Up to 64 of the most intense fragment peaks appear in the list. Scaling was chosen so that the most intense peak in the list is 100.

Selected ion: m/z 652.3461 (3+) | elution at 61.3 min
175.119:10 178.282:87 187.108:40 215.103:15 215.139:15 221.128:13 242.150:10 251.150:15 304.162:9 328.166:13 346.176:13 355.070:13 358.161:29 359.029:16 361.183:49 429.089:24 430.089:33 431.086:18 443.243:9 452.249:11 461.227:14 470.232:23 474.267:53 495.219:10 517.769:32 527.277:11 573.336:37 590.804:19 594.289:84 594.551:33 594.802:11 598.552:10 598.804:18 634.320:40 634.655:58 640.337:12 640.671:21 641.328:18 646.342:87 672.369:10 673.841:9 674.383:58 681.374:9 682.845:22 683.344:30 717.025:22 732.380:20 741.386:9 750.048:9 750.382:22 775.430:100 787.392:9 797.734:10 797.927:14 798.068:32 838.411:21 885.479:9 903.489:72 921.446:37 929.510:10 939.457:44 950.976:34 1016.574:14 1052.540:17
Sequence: IHDEVPFTLQTTVLGER
Estimated probability: 0.99
PTMs: none; Elemental formula: C87H139N23O28; Theoretical neutral mass: 1954.0160 Da; Mass error: +0.2 ppm; Matched intensity: 60%; Protein match: Plipastatin synthase subunit A (ppsA, P39845); Residues: 1121-1137; Order not shown by the fragments: I1-H2, D3-E4
Ion assignments:
y(7): 775.430
precursor-H2O+++: 646.342
b(5): 594.289
y(8): 903.489
y(6): 674.383
y(4): 474.267
y(3): 361.183
b(8): 939.457
y(5): 573.336
b(8)-H2O: 921.446
b(9)-H2O++: 517.769
b(12)-NH3++: 683.344
b(8)++: 470.232
b(12)-H2O++: 682.845
b(7): 838.411
b(13)-H2O++: 732.380
b(10)++: 590.804
b(11)++: 641.328
b(9): 1052.540
internal-TL: 215.139
b(2): 251.150
b(8)-H2O++: 461.227
b(14)++: 797.927
y(9): 1016.574
b(6)++: 346.176
y(8)++: 452.249
b(4): 495.219
internal-LQ: 242.150
y(12)-H2O++: 672.369
y(1): 175.119
b(13)++: 741.386
y(8)-H2O: 885.479
y(8)-H2O++: 443.243
y(12)++: 681.374
y(2): 304.162

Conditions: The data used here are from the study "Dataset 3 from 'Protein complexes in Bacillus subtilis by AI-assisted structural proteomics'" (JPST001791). Sample source (organism): Bacillus subtilis subsp. subtilis str. 168. For digestion, trypsin was used. Measurements were performed with Orbitrap Fusion Lumos as the instrument.